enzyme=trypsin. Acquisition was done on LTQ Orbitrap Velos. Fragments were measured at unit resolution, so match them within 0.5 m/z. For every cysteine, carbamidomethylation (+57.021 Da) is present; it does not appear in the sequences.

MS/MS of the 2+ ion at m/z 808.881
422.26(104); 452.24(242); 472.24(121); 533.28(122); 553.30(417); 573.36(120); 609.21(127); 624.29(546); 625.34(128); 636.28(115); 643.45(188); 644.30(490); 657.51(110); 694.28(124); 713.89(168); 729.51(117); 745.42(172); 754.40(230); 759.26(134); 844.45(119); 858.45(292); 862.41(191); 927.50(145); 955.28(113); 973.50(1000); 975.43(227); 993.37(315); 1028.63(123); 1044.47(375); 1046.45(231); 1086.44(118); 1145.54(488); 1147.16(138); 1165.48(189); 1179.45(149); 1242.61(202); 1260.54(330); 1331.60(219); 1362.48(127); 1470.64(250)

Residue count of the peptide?
16 residues.

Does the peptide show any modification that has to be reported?
No modification to report.

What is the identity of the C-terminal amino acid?
Lysine, written K.

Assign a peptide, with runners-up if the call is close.
  GDIADTADAYATSAFK [0.99]

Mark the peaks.
y4+: 452.24
y5+: 553.30
y6+: 624.29
y8+: 858.45
y9+: 973.50
y10+: 1044.47
y11+: 1145.54
y12+: 1260.54
y13+: 1331.60
b5+: 472.24
b7+: 644.30
b8+: 759.26
b10+: 993.37
b12+: 1165.48
b15+: 1470.64
y12-H2O+: 1242.61
y14-H2O++: 713.89
b10-H2O+: 975.43
b11-H2O+: 1046.45
b6+ or y11++: 573.36
y6+ iso1: 625.34